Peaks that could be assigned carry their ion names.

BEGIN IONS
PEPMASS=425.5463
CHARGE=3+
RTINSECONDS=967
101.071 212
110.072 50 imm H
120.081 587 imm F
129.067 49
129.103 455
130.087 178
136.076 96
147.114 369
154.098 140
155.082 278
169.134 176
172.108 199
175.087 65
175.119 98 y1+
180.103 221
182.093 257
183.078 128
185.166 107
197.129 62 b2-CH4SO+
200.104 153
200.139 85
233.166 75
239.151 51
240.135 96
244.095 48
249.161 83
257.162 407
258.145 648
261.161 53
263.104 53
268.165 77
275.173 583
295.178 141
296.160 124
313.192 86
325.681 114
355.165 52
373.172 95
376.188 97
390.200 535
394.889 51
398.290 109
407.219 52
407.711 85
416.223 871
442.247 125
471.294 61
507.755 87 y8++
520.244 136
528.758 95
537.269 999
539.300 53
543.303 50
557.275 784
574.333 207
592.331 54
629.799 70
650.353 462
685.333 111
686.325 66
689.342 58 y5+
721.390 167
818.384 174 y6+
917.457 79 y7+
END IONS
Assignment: LM[+15.9949]PVETFHER [fairly high]
Formula: C56H87N15O17S
Calculated monoisotopic mass: 1273.6125 Da
Mass error: +3.6 ppm
Bonds covered: 5 of 9
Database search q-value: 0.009
Neutral mass: 1273.617 Da
Residues the ladder does not order: L1-M2, T6-E9

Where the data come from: The specimen is from Desulfofundulus sp. TPOSR. Recorded for this sample: strain: TPOSR (DSM 110707); genome: GCF_011393055.1; material: cells; treatment: lactate (20 mM) as electron donor; time: mid-exponential phase. Proteolytic enzyme: trypsin. Instrument: Orbitrap Exploris 480, HCD.